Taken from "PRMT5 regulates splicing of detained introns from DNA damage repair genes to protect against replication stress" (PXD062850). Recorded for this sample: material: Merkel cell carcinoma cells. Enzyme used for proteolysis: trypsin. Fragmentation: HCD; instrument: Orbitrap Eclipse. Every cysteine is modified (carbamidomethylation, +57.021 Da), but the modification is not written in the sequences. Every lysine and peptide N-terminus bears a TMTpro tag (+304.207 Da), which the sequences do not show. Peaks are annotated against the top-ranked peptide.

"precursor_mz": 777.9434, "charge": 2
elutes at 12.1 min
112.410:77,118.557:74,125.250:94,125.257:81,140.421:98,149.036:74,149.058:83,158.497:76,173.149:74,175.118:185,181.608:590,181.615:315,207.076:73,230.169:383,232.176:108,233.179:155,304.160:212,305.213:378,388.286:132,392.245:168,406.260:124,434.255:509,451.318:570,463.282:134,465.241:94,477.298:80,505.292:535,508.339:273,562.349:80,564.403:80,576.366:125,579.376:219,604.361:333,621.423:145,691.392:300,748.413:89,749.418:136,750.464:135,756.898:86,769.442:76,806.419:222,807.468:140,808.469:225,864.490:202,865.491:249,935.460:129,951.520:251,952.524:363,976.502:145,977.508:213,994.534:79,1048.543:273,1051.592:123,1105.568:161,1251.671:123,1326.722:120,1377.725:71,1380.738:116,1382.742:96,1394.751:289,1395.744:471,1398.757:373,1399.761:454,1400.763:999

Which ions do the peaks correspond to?
ion	m/z
y1	451.318
y2	508.339
y3	579.376
y5	807.468
y6	864.490
y7	951.520
b1	434.255
b2	505.292
b3	604.361
b4	691.392
b5	748.413
b7	976.502
y3-NH3	562.349
a1	406.260
a2	477.298
a3	576.366
tag ion	305.213

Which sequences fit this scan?
EAVSGPMAGK 0.99

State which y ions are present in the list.
y1, y2, y3, y5, y6 and y7.

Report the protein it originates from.
Uncharacterized protein FLJ45252 (Q6ZSR9), residues 270 to 279.

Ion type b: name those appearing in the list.
b1, b2, b3, b4, b5 and b7.